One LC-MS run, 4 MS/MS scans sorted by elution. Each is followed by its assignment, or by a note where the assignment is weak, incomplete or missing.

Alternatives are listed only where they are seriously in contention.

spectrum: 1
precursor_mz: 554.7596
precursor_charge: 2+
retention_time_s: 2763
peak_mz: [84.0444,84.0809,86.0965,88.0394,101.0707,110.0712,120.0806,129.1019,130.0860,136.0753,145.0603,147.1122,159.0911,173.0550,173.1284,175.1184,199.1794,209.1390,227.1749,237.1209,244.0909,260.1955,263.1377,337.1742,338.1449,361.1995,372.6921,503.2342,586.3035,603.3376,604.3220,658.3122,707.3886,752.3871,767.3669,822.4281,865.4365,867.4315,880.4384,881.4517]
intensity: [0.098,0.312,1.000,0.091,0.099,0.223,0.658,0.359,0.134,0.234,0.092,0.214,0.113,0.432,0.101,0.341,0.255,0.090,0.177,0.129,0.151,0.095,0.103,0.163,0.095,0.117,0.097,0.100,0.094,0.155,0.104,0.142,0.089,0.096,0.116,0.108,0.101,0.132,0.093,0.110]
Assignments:
* 120.0806 = imm F
* 173.0550 = b2
* 175.1184 = y1
* 603.3376 = y4
* 244.0909 = b3
* 361.1995 = y2
* 159.0911 = imm W
* 865.4365 = y6
* 586.3035 = y4-NH3
* 145.0603 = a2
* 88.0394 = a1
Match: DGADFAK[Carbamyl]WR (0.90)
Chemical formula: C49H69N15O15 | Bonds covered: 5 of 8 | Order taken from the database: D1-G2, D4-F5, A6-K7

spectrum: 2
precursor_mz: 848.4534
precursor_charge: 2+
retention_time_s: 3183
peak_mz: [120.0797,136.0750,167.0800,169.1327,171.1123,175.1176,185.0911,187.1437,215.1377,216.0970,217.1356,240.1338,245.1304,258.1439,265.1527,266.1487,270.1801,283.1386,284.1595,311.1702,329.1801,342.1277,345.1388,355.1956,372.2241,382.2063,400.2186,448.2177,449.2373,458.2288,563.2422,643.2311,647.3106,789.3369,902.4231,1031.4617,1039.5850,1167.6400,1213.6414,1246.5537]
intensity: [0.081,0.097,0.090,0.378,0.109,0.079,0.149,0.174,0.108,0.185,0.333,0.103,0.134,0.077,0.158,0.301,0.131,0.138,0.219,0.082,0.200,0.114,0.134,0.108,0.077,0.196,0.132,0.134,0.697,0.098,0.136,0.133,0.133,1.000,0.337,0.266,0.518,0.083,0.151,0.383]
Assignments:
* 1039.5850 = y9
* 187.1437 = a2
* 215.1377 = b2
* 1167.6400 = y10
* 175.1176 = y1
Match: TIENAQPILQIDNAR (0.75) or TINEAQPILQIDNAR (0.05)
The peaks leave doubt about the order of one residue pair.

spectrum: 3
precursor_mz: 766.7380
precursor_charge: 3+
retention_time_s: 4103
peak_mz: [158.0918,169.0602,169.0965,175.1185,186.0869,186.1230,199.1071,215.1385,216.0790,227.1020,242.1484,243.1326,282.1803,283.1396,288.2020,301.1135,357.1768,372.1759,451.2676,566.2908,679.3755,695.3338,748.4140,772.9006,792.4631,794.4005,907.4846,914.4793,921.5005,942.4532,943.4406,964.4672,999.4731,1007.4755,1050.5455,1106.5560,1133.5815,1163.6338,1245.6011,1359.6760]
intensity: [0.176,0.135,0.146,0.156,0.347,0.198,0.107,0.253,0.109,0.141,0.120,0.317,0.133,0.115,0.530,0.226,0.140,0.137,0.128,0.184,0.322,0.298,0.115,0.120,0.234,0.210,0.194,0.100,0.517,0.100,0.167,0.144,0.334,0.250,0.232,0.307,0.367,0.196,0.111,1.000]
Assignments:
* 1359.6760 = y11
* 288.2020 = y2
* 1133.5815 = y9
* 186.0869 = b2
* 243.1326 = internal-EL
* 695.3338 = y5
* 215.1385 = internal-EL-CO
* 301.1135 = b3
* 794.4005 = y6
* 907.4846 = y7
* 158.0918 = a2
* 175.1185 = y1
* 227.1020 = internal-PE
* 357.1768 = internal-DLQ
* 169.0602 = b2-NH3
* 772.9006 = y12(2+)
* 242.1484 = internal-LQ
* 1245.6011 = y10-NH3
* 199.1071 = internal-PE-CO
Match: NADLQVLK[Carbamidomethyl]PEPELVYEDLR (0.75)

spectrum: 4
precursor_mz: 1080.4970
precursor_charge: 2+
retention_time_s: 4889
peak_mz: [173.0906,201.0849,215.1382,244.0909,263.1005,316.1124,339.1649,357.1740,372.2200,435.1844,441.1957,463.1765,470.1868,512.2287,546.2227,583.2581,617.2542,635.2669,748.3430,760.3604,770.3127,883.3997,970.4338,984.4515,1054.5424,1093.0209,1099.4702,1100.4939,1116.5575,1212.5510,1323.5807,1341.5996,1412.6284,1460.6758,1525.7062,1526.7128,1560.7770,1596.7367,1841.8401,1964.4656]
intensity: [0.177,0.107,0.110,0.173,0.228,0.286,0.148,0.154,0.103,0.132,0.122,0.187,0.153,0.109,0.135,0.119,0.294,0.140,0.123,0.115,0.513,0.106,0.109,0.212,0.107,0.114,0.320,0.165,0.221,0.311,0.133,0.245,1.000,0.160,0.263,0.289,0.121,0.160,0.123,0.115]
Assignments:
* 1412.6284 = y12
* 770.3127 = y6
* 1099.4702 = y9
* 1212.5510 = y10
* 617.2542 = b6-H2O
* 1526.7128 = y13+i
* 316.1124 = internal-DEA
* 1525.7062 = y13
* 1341.5996 = y11
* 263.1005 = internal-FD
* 984.4515 = y8
* 463.1765 = internal-AFDE
* 173.0906 = b2
* 1596.7367 = y14
* 635.2669 = b6
* 546.2227 = b5-H2O
* 1323.5807 = y11-H2O
* 435.1844 = b4
* 748.3430 = b7
* 215.1382 = internal-TL
* 201.0849 = internal-EA
* 883.3997 = y7
Match: TAFDEAIAELDTLSEES[Formyl]YK (0.45) or TAFDEAIAELDTLS[Formyl]EESYK (0.45)
Too few site-determining ions to place the modification firmly.
Protein match: 14-3-3 protein zeta/delta (YWHAZ, P63104) | Protein's organism: Homo sapiens

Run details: Sample origin: Homo sapiens. Enzyme used for proteolysis: trypsin. Precursors were fragmented using HCD; instrument: Q Exactive.